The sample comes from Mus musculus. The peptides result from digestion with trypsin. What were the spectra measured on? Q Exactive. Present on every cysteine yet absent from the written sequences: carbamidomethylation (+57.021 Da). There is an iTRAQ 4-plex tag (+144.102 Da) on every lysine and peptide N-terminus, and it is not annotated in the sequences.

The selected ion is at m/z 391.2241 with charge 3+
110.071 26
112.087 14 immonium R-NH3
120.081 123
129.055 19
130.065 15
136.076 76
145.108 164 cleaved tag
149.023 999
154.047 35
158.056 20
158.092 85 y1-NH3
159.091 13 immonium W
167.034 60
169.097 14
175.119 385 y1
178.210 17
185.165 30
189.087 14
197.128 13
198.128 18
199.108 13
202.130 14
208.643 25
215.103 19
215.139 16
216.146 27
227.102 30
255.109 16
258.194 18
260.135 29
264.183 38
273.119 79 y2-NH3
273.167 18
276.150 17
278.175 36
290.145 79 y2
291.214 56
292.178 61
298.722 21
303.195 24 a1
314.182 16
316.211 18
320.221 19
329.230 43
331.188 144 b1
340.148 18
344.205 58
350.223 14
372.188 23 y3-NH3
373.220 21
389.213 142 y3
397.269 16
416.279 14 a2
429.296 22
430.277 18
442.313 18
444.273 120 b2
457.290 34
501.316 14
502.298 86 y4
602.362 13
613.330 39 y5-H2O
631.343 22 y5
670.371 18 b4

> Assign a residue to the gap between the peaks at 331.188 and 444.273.
The gap comes to 113.085. The residue that fits is leucine or isoleucine (L/I), residue mass 113.084.

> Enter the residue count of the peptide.
8 residues in total.

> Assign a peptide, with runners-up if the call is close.
WLPELVDR, probability 0.99

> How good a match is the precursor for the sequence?
The calculated m/z equals 391.2246; accordingly, the error equals -1.2 ppm.

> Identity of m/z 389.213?
m/z 389.213 is y3: the last 3 residues (VDR), charge 1+.